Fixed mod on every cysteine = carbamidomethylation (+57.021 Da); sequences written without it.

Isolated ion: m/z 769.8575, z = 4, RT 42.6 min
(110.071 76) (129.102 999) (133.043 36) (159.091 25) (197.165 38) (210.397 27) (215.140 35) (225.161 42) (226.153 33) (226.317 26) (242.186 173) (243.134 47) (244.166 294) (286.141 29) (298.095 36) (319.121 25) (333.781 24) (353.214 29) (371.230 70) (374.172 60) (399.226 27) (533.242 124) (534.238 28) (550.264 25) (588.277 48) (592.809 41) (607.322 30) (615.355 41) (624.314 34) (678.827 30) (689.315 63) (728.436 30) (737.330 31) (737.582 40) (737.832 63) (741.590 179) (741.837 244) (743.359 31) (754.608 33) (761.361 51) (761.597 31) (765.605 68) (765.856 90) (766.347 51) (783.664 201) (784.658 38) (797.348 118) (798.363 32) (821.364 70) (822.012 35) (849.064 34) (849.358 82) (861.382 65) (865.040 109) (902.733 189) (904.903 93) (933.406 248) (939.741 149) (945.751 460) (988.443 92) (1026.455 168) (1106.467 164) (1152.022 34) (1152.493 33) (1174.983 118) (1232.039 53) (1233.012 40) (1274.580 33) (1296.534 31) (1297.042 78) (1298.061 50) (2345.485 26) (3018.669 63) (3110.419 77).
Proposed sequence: LKELMIHCWGSQSENRPSFQDCEPK
Probability: 0.99
PTMs: only the fixed ones
Molecular formula: C131H202N38O42S3
Error: +0.3 ppm
Share of listed intensity explained: 75%
Bonds covered: 15 of 24
Protein: Receptor-interacting serine/threonine-protein kinase 3 (Ripk3, Q9QZL0)
Residues: 263-287
Taxon: Mus musculus
Measured neutral mass: 3075.401 Da
Annotation:
- 110.071: imm. H
- 129.102: y1-H2O
- 133.043: imm. C(cam)
- 159.091: imm. W
- 215.140: EL-CO internal
- 225.161: b2-NH3
- 242.186: b2
- 243.134: EL internal
- 244.166: y2
- 298.095: HC internal
- 353.214: b3-H2O
- 371.230: b3
- 374.172: ELM internal
- 533.242: y4
- 615.355: b5
- 689.315: y11++
- 728.436: b6
- 741.590: y24++++
- 741.837: y24++++ M+1
- 765.605: p-NH3++++
- 765.856: p-NH3++++ M+1
- 783.664: y19+++
- 797.348: y13++
- 821.364: y20+++
- 861.382: y14++
- 865.040: y21+++
- 902.733: y22+++
- 904.903: y15++
- 933.406: y16++
- 945.751: y23+++
- 988.443: y24+++
- 1026.455: y17++
- 1106.467: y18++
- 1174.983: y19++
- 1297.042: y21++

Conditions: Source species: Mus musculus. Sample conditions: material: primary myoblasts; genotype: floxed control (Tnf flox); time: 2 days differentiation; extract: cytoplasmic protein fraction. Digestion was done with trypsin. The mass spectrometer used was Orbitrap Exploris 480, with HCD as the fragmentation method.